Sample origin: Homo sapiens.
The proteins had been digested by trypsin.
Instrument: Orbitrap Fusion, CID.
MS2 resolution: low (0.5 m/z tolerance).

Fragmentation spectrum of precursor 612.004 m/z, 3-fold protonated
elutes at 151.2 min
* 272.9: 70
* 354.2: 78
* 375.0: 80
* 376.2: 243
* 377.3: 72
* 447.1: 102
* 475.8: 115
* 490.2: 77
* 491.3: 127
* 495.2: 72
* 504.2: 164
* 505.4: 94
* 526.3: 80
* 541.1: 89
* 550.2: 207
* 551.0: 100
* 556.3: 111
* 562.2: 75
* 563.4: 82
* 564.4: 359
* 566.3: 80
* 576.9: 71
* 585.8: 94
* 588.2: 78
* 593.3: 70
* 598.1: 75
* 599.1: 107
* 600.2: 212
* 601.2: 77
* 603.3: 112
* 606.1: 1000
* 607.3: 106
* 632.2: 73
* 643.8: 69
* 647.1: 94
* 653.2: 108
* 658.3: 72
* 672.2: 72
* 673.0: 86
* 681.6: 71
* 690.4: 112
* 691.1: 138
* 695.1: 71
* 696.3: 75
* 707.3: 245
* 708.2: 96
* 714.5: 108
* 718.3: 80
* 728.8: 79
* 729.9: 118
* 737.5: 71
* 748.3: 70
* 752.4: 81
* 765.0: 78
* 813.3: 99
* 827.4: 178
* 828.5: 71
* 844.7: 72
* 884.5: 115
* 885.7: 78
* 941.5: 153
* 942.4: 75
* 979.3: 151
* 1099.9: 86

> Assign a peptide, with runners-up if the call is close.
(+229.16)-ELELLGGWTDDK(+229.16)
Conf.: 99%

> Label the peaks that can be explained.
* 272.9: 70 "unassigned"
* 354.2: 78 "y(4)++"
* 375.0: 80 "unassigned"
* 376.2: 243 "y(1)"
* 377.3: 72 "y(1) M+1"
* 447.1: 102 "unassigned"
* 475.8: 115 "y(6)++"
* 490.2: 77 "unassigned"
* 491.3: 127 "y(2)"
* 495.2: 72 "unassigned"
* 504.2: 164 "y(7)++"
* 505.4: 94 "unassigned"
* 526.3: 80 "unassigned"
* 541.1: 89 "unassigned"
* 550.2: 207 "unassigned"
* 551.0: 100 "unassigned"
* 556.3: 111 "unassigned"
* 562.2: 75 "unassigned"
* 563.4: 82 "unassigned"
* 564.4: 359 "b(8)++"
* 566.3: 80 "unassigned"
* 576.9: 71 "unassigned"
* 585.8: 94 "unassigned"
* 588.2: 78 "unassigned"
* 593.3: 70 "unassigned"
* 598.1: 75 "unassigned"
* 599.1: 107 "unassigned"
* 600.2: 212 "unassigned"
* 601.2: 77 "unassigned"
* 603.3: 112 "unassigned"
* 606.1: 1000 "unassigned"
* 607.3: 106 "unassigned"
* 632.2: 73 "unassigned"
* 643.8: 69 "unassigned"
* 647.1: 94 "unassigned"
* 653.2: 108 "unassigned"
* 658.3: 72 "unassigned"
* 672.2: 72 "unassigned"
* 673.0: 86 "unassigned"
* 681.6: 71 "unassigned"
* 690.4: 112 "y(4)-NH3"
* 691.1: 138 "unassigned"
* 695.1: 71 "unassigned"
* 696.3: 75 "b(4)-H2O"
* 707.3: 245 "y(4)"
* 708.2: 96 "y(4) M+1"
* 714.5: 108 "b(4)"
* 718.3: 80 "unassigned"
* 728.8: 79 "unassigned"
* 729.9: 118 "unassigned"
* 737.5: 71 "unassigned"
* 748.3: 70 "unassigned"
* 752.4: 81 "unassigned"
* 765.0: 78 "unassigned"
* 813.3: 99 "unassigned"
* 827.4: 178 "b(5)"
* 828.5: 71 "b(5) M+1"
* 844.7: 72 "unassigned"
* 884.5: 115 "b(6)"
* 885.7: 78 "b(6) M+1"
* 941.5: 153 "b(7)"
* 942.4: 75 "b(7) M+1"
* 979.3: 151 "unassigned"
* 1099.9: 86 "unassigned"

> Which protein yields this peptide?
SH3 domain-binding protein 4 (SH3BP4, Q9P0V3), residues 138 to 149.

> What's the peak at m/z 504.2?
Assignment for m/z 504.2: y(7)++, i.e. the last 7 residues (GGWTDDK), charge 2+.